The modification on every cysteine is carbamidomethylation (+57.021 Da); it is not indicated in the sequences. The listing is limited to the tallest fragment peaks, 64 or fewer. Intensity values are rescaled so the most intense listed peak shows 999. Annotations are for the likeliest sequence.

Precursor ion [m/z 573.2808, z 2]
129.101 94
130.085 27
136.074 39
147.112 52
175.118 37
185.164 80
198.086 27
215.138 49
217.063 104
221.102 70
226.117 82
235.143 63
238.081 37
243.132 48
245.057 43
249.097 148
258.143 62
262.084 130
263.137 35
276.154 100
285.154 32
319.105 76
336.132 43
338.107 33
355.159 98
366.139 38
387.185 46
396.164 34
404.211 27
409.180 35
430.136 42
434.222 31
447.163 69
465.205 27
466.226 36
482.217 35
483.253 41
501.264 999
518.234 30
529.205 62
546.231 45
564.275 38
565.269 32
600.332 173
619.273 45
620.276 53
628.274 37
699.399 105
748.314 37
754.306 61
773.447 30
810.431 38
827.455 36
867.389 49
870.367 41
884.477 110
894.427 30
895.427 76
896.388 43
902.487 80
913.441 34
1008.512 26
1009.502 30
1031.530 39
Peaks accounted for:
y1 147.112
y2 276.154
y3 404.211
y4 501.264
y5 600.332
y6 699.399
y7 827.455
y8 884.477
b2 262.084
b3 319.105
b4 447.163
b5 546.231
y1-18 129.101
y1-17 130.085
y2-18 258.143
y3-17 387.185
y4-18 483.253
y7-17 810.431
b2-64 198.086
b2-17 245.057
b4-17 430.136
b5-17 529.205
b6-17 628.274
a5 518.234
precursor-18^2+ 564.275
internal PQ 226.117
internal GQV 285.154
internal PQE 355.159
Proposed peptide: M[+15.9949]NGQVVPQEK
P(correct): 0.99
Modifications: oxidation on M1
Formula: C47H80N14O17S
Intensity explained: 61%
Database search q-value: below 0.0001
Protein's organism: Flavobacterium johnsoniae
Measured neutral mass: 1144.547 Da
Residues whose order the peaks leave open: M1-N2

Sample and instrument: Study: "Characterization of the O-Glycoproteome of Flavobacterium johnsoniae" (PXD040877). The sample under study is from Flavobacterium johnsoniae UW101. The sample: strain: UW101; material: soluble fraction; extract: SDS-PAGE gel bands, trypsin digest. Digest: trypsin. Measurements were performed with Orbitrap Fusion Lumos as the instrument.